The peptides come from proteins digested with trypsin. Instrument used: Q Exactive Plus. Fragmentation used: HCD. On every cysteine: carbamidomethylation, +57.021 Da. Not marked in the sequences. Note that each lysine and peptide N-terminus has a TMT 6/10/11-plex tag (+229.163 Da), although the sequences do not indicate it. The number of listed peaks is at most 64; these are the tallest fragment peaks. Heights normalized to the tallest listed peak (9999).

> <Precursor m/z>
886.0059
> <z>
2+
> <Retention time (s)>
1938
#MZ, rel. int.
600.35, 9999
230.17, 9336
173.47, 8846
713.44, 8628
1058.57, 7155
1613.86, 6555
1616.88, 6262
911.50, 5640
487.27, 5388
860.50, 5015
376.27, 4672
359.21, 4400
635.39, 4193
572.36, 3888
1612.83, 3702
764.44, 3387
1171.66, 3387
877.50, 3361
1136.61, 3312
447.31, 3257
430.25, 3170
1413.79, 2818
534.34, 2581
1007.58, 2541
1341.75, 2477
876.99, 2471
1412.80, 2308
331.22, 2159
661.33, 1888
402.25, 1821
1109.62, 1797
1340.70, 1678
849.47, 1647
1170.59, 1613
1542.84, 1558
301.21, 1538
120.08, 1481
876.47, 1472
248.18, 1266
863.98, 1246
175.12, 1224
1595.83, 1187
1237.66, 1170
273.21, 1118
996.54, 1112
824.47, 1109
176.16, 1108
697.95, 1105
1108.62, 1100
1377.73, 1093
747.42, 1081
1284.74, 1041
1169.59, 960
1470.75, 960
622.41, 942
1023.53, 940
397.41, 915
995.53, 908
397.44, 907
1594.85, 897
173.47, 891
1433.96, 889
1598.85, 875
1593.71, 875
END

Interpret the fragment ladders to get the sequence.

In neutral form, the 2+ precursor at m/z 886.0059 has a mass of 1769.997 Da.

Stepping through the y ions from the C-terminus, beginning from water plus a proton (19.018):
y1 376.27: +357.25 = K(+229.16)
y2 447.31: +71.04 = A
y3 534.34: +87.03 = S
y4 635.39: +101.05 = T
y5 764.44: +129.05 = E
y6 911.50: +147.06 = F
y7 1058.57: +147.07 = F
y8 1171.66: +113.09 = L/I
y9 1284.74: +113.08 = L/I
y10 1341.75: +57.01 = G
y11 1412.80: +71.05 = A
MH+ - last y ion: 358.20 = E with the terminal +229.16

The b series is read from the N-terminus and starts from a proton (1.007):
b1 359.21: +358.20 = E with the terminal +229.16
b2 430.25: +71.04 = A
b3 487.27: +57.02 = G
b4 600.35: +113.08 = L/I
b5 713.44: +113.09 = L/I
b6 860.50: +147.06 = F
b7 1007.58: +147.08 = F
b8 1136.61: +129.03 = E
b9 1237.66: +101.05 = T
Last b ion to whole peptide (MH+, less water): 515.33 = an unresolved gap

Peptide matched to the spectrum: EAGLLFFETSAK, computed mass 1769.997 Da. The masses do not tell L from I, so that choice is not read from the ladders.

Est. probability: 99%
Identified fragments:
m/z 376.27: y1
m/z 447.31: y2
m/z 534.34: y3
m/z 635.39: y4
m/z 764.44: y5
m/z 911.50: y6
m/z 1058.57: y7
m/z 1171.66: y8
m/z 1284.74: y9
m/z 1341.75: y10
m/z 1412.80: y11
m/z 359.21: b1
m/z 430.25: b2
m/z 487.27: b3
m/z 600.35: b4
m/z 713.44: b5
m/z 860.50: b6
m/z 1007.58: b7
m/z 1136.61: b8
m/z 1237.66: b9
m/z 1377.73: b11-18
m/z 331.22: a1
m/z 402.25: a2
m/z 572.36: a4
m/z 876.99: p-18^2
m/z 877.50: p-17^2
m/z 120.08: imm. F
m/z 230.17: intact tag
m/z 1413.79: y11+i
Likely co-fragmented peptide: AEGIFTFLPSSQSR (2+, m/z 884.97): y1 175.12, y6 661.33, b5 747.42, b7 995.53, b8 1108.62, y10 1169.59